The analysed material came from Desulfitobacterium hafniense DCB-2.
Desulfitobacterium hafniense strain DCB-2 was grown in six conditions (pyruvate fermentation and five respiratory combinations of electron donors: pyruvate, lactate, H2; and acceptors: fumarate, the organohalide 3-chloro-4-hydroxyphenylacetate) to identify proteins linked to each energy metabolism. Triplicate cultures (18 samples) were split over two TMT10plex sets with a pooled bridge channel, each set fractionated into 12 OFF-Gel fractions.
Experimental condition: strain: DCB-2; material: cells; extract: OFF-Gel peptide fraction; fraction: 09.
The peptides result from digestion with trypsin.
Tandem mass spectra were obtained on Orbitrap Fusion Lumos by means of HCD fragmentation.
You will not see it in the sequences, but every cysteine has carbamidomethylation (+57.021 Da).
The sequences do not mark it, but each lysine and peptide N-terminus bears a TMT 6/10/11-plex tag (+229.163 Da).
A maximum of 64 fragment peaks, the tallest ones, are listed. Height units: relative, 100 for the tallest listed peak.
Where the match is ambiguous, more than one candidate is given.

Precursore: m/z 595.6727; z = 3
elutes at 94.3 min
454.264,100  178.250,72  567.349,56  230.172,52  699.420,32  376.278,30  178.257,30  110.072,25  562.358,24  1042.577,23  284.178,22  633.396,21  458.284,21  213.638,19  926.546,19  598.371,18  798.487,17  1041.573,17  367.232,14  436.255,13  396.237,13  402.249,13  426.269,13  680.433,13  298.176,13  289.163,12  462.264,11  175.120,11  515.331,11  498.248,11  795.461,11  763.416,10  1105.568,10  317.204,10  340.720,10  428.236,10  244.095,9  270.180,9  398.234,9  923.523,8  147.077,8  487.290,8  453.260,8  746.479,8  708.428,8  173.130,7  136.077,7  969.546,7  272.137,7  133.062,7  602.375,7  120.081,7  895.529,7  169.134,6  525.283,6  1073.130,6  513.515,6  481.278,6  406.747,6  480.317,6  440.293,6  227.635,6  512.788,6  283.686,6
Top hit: SHLLDQVTM(ox)LLGGR (prob. 99%)
Modifications: oxidation on M9
Elemental formula: C74[13C]4H134N21[15N]O23S
Theoretical neutral mass: 1783.9817 Da
Cleavages seen: 11 of 13
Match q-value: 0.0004
Order taken from the database: T8-M9
Fragment assignments: 110.072 (imm. H) | 175.120 (y1) | 227.635 (b2++) | 230.172 (intact tag) | 272.137 (y3-NH3) | 284.178 (b3++) | 289.163 (y3) | 317.204 (b1) | 340.720 (b4++) | 398.234 (b5++) | 402.249 (y4) | 426.269 (a2) | 436.255 (b2-H2O) | 453.260 (b6-H2O++) | 454.264 (b2) | 462.264 (b6++) | 515.331 (y5) | 567.349 (b3) | 598.371 (y6-CH4SO) | 680.433 (b4) | 699.420 (y7-CH4SO) | 763.416 (y7) | 795.461 (b5) | 798.487 (y8-CH4SO) | 895.529 (a6) | 923.523 (b6) | 926.546 (y9-CH4SO) | 1041.573 (y10-CH4SO) | 1105.568 (y10)